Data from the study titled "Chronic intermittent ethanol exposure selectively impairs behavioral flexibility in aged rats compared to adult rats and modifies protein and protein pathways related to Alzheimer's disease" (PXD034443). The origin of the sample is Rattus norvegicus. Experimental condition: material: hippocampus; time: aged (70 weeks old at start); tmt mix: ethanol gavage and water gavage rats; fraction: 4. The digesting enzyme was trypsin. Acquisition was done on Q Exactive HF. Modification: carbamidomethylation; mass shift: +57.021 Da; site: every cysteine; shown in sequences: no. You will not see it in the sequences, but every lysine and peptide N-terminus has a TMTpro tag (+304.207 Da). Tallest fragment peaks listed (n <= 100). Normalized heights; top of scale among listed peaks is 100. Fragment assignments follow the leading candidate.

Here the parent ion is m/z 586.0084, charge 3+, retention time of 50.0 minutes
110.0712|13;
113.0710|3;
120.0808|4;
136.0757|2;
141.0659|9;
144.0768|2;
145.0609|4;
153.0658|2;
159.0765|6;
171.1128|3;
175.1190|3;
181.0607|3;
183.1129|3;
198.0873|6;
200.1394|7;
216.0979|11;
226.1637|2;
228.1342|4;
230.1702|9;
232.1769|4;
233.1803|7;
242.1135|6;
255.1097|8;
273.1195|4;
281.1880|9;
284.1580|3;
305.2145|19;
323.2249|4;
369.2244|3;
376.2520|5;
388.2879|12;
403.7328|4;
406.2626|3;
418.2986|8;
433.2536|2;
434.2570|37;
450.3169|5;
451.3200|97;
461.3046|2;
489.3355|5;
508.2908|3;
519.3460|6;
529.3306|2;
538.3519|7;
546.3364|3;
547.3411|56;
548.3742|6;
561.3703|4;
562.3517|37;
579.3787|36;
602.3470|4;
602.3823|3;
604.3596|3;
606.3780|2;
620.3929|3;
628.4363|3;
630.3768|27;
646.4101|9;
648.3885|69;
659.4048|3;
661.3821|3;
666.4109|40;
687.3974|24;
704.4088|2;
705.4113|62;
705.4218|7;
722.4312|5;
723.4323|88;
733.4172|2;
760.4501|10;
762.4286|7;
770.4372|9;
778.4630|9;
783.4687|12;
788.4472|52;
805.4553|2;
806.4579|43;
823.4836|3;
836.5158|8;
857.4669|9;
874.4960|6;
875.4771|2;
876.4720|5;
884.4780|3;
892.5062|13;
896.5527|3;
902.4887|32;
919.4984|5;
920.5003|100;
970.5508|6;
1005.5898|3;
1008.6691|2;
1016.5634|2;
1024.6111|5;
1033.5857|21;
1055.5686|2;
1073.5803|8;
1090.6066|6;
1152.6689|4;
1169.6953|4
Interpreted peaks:
920.5003  b6
451.3200  y1
723.4323  y4
648.3885  b3
705.4113  b4
547.3411  b2
788.4472  b5-H2O
806.4579  b5
666.4109  y3
562.3517  y2-NH3
434.2570  b1
579.3787  y2
902.4887  b6-H2O
630.3768  b3-H2O
687.3974  b4-H2O
1033.5857  b7
305.2145  tag ion
892.5062  a6
216.0979  TN internal
778.4630  a5
141.0659  TG-H2O internal
255.1097  GTN-H2O internal
836.5158  y5
1073.5803  b8-NH3
705.4218  y4-H2O
200.1394  NL-CO internal
198.0873  TN-H2O internal
159.0765  TG internal
519.3460  a2
1090.6066  b8
273.1195  GTN internal
228.1342  NL internal
561.3703  y2-H2O
145.0609  GS internal
1005.5898  a7
620.3929  a3
406.2626  a1
171.1128  LG internal
529.3306  b2-H2O
226.1637  y1^2
1016.5634  b7-NH3
Likeliest peptide: ELTGTNLGSQK, 99%
Error: +0.6 ppm; Species: Rattus norvegicus; Neutral mass: 1755.003 Da; Residues whose order the peaks leave open: none